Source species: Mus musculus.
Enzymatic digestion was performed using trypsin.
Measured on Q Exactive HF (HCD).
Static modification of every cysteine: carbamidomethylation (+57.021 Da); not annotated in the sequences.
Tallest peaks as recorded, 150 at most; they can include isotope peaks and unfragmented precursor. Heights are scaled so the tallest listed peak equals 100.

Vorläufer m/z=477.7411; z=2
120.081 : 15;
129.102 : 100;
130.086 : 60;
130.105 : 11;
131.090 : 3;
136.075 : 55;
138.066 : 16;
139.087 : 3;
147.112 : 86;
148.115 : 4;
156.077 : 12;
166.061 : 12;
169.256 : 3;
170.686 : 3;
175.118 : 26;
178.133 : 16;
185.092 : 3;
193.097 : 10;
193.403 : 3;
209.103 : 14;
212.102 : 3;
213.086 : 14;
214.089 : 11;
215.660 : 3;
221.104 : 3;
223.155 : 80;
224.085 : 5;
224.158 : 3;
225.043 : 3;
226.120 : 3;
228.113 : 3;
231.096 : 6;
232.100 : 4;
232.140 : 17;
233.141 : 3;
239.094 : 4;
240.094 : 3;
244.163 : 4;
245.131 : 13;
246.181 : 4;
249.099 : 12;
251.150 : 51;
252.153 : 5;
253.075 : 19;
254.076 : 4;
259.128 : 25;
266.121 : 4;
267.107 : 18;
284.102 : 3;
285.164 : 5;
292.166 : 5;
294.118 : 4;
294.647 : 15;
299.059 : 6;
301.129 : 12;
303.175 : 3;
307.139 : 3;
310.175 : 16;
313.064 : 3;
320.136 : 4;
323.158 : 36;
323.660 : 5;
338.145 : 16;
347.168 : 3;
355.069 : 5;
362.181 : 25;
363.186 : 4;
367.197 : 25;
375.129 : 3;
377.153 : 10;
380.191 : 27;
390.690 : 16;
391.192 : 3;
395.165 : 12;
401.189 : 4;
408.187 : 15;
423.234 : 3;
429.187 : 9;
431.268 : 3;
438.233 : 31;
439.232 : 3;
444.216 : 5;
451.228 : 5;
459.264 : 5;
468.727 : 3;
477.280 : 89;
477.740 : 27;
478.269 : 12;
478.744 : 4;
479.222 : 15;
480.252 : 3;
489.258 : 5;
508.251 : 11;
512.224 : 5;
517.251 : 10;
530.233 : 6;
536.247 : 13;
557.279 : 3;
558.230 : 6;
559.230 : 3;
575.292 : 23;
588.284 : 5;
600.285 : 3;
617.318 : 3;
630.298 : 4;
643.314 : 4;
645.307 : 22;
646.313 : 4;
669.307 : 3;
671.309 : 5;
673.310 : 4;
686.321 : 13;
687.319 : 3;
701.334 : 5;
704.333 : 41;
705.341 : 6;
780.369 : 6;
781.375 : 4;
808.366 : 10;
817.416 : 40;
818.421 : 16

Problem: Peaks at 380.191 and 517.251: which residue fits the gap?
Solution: The gap amounts to 137.060; the matching residue is histidine (H) at residue mass 137.059.

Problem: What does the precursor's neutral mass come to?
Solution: 953.468 Da, which is the difference m/z − 1.00728 multiplied by 2.

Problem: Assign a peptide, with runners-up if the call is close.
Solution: HLEHAGYK
Match confidence: secure, 99%

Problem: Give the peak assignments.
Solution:
129.102 y_1-H2O
147.112 y_1
223.155 a_2
130.086 y_1-NH3
136.075 immonium Y
251.150 b_2
704.333 y_6
817.416 y_7
323.158 b_6^2+
438.233 y_4
477.740 parent^2+
380.191 b_3
259.128 b_4^2+
362.181 b_3-H2O
367.197 y_3
575.292 y_5
645.307 b_6
267.107 int EH
818.421 y_7 M+1
338.145 int EHA
310.175 y_2
294.647 b_5^2+
209.103 int HA
686.321 y_6-H2O
395.165 int EHAG
249.099 int EH-H2O
130.105 y_1-H2O M+1
808.366 b_7
517.251 b_4
429.187 int HAGY
705.341 y_6 M+1
323.660 b_6^2+ M+1
451.228 int LEHA
588.284 b_5
489.258 a_4
252.153 b_2 M+1
292.166 y_2-H2O
646.313 b_6 M+1
148.115 y_1 M+1
266.121 int HAG
363.186 b_3-H2O M+1
320.136 int EHA-H2O
687.319 y_6-H2O M+1
131.090 y_1-NH3 M+1
224.158 a_2 M+1
617.318 a_6

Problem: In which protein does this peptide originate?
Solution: Phosphomannomutase 2 (Pmm2, Q9Z2M7), residues 191 to 198.

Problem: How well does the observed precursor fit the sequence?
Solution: We calculate m/z 477.7432, so the error is -4.5 ppm.